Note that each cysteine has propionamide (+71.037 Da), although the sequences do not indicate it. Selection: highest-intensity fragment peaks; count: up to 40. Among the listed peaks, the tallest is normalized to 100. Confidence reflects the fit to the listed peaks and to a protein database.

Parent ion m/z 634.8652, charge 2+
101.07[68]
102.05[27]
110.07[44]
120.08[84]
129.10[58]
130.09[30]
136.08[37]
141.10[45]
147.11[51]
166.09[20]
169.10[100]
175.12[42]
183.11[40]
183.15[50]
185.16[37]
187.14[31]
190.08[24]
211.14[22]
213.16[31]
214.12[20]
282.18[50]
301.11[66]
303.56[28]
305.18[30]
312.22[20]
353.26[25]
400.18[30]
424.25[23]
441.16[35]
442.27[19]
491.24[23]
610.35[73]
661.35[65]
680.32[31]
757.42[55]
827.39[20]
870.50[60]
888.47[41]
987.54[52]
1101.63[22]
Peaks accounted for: 147.11 y1 | 305.18 y3 | 491.24 y5 | 661.35 y7 | 888.47 y9 | 987.54 y10 | 169.10 b2 | 282.18 b3 | 129.10 y1-H2O | 130.09 y1-NH3 | 757.42 y8-NH3 | 141.10 a2 | 424.25 internal PIVN
What it could be:
  APIVNIGIADTGK (prob. 0.99)
Calculated monoisotopic mass: 1267.7136 Da
Precursor mass error: +1.8 ppm
Intensity explained: 38%
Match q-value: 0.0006
Taxon: Bos taurus
Precursor neutral mass: 1267.716 Da
Further peaks fit a co-eluting peptide: DGQVIFPAPTPK, 2+, precursor 635.34. Ions: 301.11 b3 | 400.18 b4 | 442.27 y4 | 610.35 y6 | 870.50 y8

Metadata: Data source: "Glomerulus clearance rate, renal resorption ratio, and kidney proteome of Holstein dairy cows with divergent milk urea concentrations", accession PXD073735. Material from Bos taurus was analysed. Conditions of this sample: strain: German Holstein; material: kidney cortex and medulla; medium: total mixed ration, 15% crude protein. Protein cleavage by trypsin. Run on Q Exactive HF.